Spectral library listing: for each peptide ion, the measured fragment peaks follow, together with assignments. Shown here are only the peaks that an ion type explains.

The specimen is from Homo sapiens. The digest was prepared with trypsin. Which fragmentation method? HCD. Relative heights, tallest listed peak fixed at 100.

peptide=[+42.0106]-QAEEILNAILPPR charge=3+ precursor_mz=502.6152
    102.055(20) "imm(E)"
    158.092(13) "y1-NH3"
    175.119(57) "y1"
    185.116(13) "y3²⁺"
    224.103(15) "b2-H2O"
    225.086(7) "b2-NH3"
    242.113(6) "b2"
    255.145(6) "y2-NH3"
    272.171(21) "y2"
    351.212(7) "y3-H2O"
    352.197(28) "y3-NH3"
    369.224(89) "y3"
    371.157(26) "b3"
    482.189(12) "b4-H2O"
    482.308(100) "y4"
    483.173(6) "b4-NH3"
    500.199(68) "b4"
    585.283(7) "a5"
    595.390(33) "y5"
    613.280(36) "b5"
    666.427(15) "y6"
    726.364(7) "b6"
    780.471(13) "y7"
Conf.: confident

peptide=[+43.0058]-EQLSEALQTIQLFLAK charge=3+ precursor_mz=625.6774
    101.071(69) "imm(Q)"
    102.055(54) "imm(E)"
    120.081(53) "imm(F)"
    129.102(33) "y1-H2O"
    130.086(13) "y1-NH3"
    145.060(43) "a1"
    147.112(34) "y1"
    157.133(11) "AL-CO internal"
    173.055(79) "b1"
    185.128(12) "AL internal"
    187.144(16) "TI-CO internal"
    189.086(10) "SE-CO internal"
    197.129(10) "TI-H2O internal"
    201.087(9) "EA internal"
    201.124(15) "y2-NH3"
    214.154(12) "QL-CO internal"
    215.140(10) "TI internal"
    217.081(22) "SE internal"
    218.149(30) "y2"
    233.165(12) "LF-CO internal"
    242.149(30) "QL internal"
    261.160(9) "LF internal"
    273.118(10) "a2"
    283.103(9) "b2-H2O"
    284.086(16) "b2-NH3"
    288.118(52) "SEA internal"
    301.113(100) "b2"
    331.234(26) "y3"
    343.196(9) "LQT internal"
    401.202(24) "LSEA internal"
    414.196(39) "b3"
    478.302(29) "y4"
    501.228(11) "b4"
    522.315(25) "y9-H2O²⁺"
    591.385(30) "y5"
    612.255(18) "b5-H2O"
    701.308(19) "b6"
    702.417(18) "y6-NH3"
    719.443(64) "y6"
    832.528(36) "y7"
    933.573(71) "y8"
    1061.631(27) "y9"
    1174.722(9) "y10"
Conf.: confident